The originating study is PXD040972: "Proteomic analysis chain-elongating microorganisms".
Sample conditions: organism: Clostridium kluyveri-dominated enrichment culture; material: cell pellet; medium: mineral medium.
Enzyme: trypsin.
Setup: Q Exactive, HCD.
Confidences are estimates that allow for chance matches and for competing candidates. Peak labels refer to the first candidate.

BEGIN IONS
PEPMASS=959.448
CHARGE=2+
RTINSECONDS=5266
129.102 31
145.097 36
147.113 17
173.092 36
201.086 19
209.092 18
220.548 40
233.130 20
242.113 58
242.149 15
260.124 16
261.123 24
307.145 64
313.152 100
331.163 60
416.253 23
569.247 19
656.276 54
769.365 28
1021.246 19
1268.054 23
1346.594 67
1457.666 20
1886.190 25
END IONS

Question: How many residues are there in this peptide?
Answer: A total of 17 residues.

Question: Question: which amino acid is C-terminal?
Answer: K, lysine.

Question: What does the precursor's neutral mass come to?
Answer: Multiplying (m/z − 1.00728) by 2 gives a neutral mass of 1916.881 Da.

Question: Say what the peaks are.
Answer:
m/z 129.102: y1-H2O
m/z 145.097: a2
m/z 147.113: y1
m/z 173.092: b2
m/z 242.113: b3-H2O
m/z 242.149: internal IQ
m/z 260.124: b3
m/z 307.145: y2
m/z 313.152: b4-H2O
m/z 331.163: b4
m/z 569.247: y4
m/z 656.276: y5
m/z 769.365: y6
m/z 1346.594: y11

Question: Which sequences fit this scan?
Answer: TASAIQPSEYTLSFDC[+57.0215]K - 99%

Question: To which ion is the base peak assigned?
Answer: The peak at m/z 313.152 is the ion b4-H2O, which here means the first 4 residues (TASA), charge 1+ after loss of water.

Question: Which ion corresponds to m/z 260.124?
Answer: m/z 260.124: b3, the first 3 residues (TAS), charge 1+.